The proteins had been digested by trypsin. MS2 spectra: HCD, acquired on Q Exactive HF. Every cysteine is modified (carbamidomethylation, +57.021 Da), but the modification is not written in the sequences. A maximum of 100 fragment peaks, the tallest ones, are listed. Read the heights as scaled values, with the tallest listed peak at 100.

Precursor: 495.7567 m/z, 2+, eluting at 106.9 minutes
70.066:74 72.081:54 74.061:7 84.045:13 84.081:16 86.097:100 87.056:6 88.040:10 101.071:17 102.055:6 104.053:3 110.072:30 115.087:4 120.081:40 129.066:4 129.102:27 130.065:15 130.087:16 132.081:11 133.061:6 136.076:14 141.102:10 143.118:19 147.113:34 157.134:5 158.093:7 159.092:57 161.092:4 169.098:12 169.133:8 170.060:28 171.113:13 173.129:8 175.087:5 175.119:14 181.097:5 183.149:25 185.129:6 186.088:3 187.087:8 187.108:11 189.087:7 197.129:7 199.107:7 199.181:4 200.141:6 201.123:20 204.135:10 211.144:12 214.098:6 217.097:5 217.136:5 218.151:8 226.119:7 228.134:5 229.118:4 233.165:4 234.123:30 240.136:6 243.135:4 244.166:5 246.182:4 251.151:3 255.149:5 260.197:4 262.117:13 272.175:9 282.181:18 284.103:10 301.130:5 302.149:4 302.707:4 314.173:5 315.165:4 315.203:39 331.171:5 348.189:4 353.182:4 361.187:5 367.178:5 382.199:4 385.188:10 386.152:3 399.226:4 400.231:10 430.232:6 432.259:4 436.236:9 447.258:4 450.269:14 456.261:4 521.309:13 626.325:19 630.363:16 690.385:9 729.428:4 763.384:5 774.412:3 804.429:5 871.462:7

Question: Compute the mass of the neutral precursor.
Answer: Applying (m/z − 1.00728) × 2 yields 989.499 Da.

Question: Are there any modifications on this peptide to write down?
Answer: None.

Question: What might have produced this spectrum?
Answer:
#1 WNFIDPAK: 99%

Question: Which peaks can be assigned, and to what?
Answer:
| m/z | ion |
|---|---|
| 147.113 | y1 |
| 218.151 | y2 |
| 315.203 | y3 |
| 430.232 | y4 |
| 690.385 | y6 |
| 804.429 | y7 |
| 301.130 | b2 |
| 129.102 | y1-H2O |
| 130.087 | y1-NH3 |
| 200.141 | y2-H2O |
| 201.123 | y2-NH3 |
| 284.103 | b2-NH3 |
| 70.066 | immonium P |
| 84.081 | immonium K-NH3 |
| 86.097 | immonium L/I |
| 87.056 | immonium N |
| 88.040 | immonium D |
| 120.081 | immonium F |
| 159.092 | immonium W |